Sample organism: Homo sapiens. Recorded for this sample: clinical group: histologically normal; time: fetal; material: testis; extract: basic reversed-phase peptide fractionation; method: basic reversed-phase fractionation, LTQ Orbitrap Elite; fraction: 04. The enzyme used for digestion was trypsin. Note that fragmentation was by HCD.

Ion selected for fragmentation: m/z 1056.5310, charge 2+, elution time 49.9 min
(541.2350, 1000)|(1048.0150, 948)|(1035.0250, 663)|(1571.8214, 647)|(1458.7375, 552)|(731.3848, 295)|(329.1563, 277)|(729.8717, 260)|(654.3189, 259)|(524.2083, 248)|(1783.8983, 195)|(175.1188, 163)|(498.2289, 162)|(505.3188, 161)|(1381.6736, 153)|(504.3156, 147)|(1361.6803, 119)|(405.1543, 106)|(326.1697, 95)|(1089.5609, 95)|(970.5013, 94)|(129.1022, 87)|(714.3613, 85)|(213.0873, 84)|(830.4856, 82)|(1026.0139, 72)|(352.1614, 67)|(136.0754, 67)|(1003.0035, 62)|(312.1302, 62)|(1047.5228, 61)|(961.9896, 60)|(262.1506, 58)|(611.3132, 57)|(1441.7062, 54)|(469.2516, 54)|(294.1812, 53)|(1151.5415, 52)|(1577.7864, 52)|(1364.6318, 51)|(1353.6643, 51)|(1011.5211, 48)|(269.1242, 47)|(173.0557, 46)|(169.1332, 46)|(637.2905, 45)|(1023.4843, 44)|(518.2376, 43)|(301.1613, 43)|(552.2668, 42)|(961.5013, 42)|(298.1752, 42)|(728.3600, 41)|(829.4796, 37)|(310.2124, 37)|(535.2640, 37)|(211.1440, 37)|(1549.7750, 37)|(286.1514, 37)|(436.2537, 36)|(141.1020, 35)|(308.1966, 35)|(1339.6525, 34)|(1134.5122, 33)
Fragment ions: 175.1188 y1 +R, 262.1506 y2 +S, 535.2640 y4 +LC(cam), 731.3848 y6 +PV, 1023.4843 y8 +YE, 1151.5415 y9 +Q, 1361.6803 y11 +PI, 1458.7375 y12 +P, 729.8717 y12++, 1571.8214 y13 +L, 1783.8983 y15 +PD, 970.5013 y16++ +R, 173.0557 b1 +(carb)-E, 329.1563 b2 +R, 541.2350 b4 +PD, 654.3189 b5 +L, 961.5013 b8 +PPI, 1089.5609 b9 +Q, 1381.6736 b11 +YE, 1577.7864 b13 +PV, 405.1543 y3-NH3, 518.2376 y4-NH3, 714.3613 y6-NH3, 1134.5122 y9-NH3, 1441.7062 y12-NH3, 961.9896 y16-NH3++, 312.1302 b2-NH3, 524.2083 b4-NH3, 637.2905 b5-NH3, 1364.6318 b11-NH3, 301.1613 a2, 1047.5228 prec-H2O++, 1048.0150 prec-NH3++, 211.1440 internal LP, 213.0873 internal PD, 308.1966 internal LPP, 310.2124 internal PVL, 326.1697 internal PDL, 436.2537 internal PPIQ, 728.3600 internal PPIQYE, 136.0754 imm Y
Plausible peptides:
1. (carb)-ERPDLPPIQYEPVLC(cam)SR 0.99
Calculated monoisotopic mass: 2111.0470 Da; Matched intensity: 76%; Species: Homo sapiens; Neutral mass: 2111.047 Da